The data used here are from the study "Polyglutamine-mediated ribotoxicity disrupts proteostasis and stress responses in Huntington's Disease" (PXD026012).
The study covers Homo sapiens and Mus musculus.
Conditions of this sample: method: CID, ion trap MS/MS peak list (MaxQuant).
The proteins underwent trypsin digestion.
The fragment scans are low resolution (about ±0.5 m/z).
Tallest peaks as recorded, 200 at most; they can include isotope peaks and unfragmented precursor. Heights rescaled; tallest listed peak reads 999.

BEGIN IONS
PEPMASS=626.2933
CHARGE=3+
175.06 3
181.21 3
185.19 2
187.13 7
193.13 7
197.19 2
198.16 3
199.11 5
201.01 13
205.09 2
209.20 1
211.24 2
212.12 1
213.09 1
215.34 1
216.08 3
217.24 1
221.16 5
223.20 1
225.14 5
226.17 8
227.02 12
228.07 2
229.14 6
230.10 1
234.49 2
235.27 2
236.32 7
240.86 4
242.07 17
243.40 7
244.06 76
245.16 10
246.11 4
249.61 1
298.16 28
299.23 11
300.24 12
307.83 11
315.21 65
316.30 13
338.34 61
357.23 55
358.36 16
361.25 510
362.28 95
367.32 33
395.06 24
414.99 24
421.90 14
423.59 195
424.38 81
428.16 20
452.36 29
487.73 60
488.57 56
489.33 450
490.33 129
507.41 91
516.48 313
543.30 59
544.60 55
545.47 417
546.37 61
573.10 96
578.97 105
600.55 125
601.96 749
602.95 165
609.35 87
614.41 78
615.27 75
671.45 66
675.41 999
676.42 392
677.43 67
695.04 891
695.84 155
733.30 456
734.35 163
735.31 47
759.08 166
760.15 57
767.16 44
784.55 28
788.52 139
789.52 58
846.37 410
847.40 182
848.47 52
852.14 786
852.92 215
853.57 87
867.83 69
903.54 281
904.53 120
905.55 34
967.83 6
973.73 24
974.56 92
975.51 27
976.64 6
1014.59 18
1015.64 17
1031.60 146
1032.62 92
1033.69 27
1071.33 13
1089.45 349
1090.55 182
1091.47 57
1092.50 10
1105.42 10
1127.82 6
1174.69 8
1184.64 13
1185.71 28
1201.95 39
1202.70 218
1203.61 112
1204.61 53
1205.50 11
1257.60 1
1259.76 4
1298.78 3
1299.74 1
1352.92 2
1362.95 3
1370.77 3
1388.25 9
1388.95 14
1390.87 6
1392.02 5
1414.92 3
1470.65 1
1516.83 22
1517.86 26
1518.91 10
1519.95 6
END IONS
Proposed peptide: [Carbamidomethyl]-MTDQEAIQDLWQWR
Assignment confidence: uncertain, 50%
Also possible: MTDQE[Carbamidomethyl]AIQDLWQWR [outside chance, 10%]; MTD[Carbamidomethyl]QEAIQDLWQWR [outside chance, 5%]; M[Carbamidomethyl]TDQEAIQDLWQWR [outside chance, 5%]
Same sequence; the site is what is uncertain.
Fragment ions, assuming the first:
  361.25 y2
  489.33 y3
  675.41 y4
  338.34 y4 2+
  788.52 y5
  903.54 y6
  452.36 y6 2+
  1031.60 y7
  516.48 y7 2+
  573.10 y8 2+
  733.30 b6
  846.37 b7
  423.59 b7 2+
  974.56 b8
  487.73 b8 2+
  1089.45 b9
  545.47 b9 2+
  1202.70 b10
  601.96 b10 2+
  695.04 b11 2+
  1516.83 b12
  759.08 b12 2+
  852.14 b13 2+
  507.41 y7-H2O 2+
  362.28 y2 13C
  490.33 y3 13C
  676.42 y4 13C
  734.35 b6 13C
  789.52 y5 13C
  847.40 b7 13C
  904.53 y6 13C
  975.51 b8 13C
  1032.62 y7 13C
  1090.55 b9 13C
  1203.61 b10 13C
  1517.86 b12 13C